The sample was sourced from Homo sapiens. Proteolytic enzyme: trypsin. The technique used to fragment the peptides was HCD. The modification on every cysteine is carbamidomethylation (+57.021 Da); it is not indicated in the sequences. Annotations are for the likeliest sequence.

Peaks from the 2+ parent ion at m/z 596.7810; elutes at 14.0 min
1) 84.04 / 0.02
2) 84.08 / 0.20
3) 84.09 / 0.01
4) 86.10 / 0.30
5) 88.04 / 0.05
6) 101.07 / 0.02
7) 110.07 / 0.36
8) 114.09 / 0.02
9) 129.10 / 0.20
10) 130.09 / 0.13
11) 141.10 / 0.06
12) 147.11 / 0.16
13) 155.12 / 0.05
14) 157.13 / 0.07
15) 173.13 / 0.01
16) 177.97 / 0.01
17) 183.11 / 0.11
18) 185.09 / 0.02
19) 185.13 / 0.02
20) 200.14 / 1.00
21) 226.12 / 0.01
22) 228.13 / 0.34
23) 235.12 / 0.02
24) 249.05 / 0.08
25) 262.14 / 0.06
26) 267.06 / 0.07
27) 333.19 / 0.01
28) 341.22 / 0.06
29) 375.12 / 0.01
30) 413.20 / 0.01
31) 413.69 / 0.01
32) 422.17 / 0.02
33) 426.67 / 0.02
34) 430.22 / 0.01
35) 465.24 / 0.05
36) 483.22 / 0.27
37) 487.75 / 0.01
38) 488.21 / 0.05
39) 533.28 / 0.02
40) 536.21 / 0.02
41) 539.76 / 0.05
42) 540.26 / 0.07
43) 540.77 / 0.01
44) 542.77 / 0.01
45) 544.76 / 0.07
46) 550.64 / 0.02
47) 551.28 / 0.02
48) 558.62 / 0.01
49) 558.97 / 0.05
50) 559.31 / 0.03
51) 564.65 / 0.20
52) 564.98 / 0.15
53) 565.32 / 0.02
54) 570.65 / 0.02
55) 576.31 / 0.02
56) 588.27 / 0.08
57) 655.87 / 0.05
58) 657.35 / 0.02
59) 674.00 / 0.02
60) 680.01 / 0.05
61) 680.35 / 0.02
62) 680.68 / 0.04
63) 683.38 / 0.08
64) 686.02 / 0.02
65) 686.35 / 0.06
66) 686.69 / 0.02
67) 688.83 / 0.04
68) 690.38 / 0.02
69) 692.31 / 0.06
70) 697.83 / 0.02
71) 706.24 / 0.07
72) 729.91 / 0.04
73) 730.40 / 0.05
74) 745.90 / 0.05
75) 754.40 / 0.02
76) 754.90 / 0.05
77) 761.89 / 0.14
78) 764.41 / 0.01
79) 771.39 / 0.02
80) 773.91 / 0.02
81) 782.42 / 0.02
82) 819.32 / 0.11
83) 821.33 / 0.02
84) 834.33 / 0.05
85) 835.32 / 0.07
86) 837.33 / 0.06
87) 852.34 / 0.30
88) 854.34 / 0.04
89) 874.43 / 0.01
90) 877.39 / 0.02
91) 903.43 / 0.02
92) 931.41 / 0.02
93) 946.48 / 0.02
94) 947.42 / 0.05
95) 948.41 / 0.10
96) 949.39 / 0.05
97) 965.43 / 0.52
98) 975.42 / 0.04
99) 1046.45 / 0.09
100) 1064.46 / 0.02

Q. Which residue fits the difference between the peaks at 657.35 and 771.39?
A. The interval measures 114.04 and matches asparagine (N), residue mass 114.04.

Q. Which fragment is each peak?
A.
84.08 immonium K-NH3
86.10 immonium L/I
88.04 immonium D
129.10 y1-H2O
130.09 y1-NH3
147.11 y1
200.14 a2
228.13 b2
262.14 y2
341.22 b3
422.17 y3
426.67 y6++
430.22 int ICR
483.22 y7++
536.21 y4
539.76 y8++
540.26 y8++ isotope
588.27 parent-NH3++
657.35 b5
692.31 y5
771.39 b6
834.33 y6-H2O
835.32 y6-NH3
852.34 y6
903.43 a7
931.41 b7
947.42 y7-H2O
948.41 y7-NH3
965.43 y7
1046.45 b8

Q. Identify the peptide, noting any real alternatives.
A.
* NIICRNCDK - near certain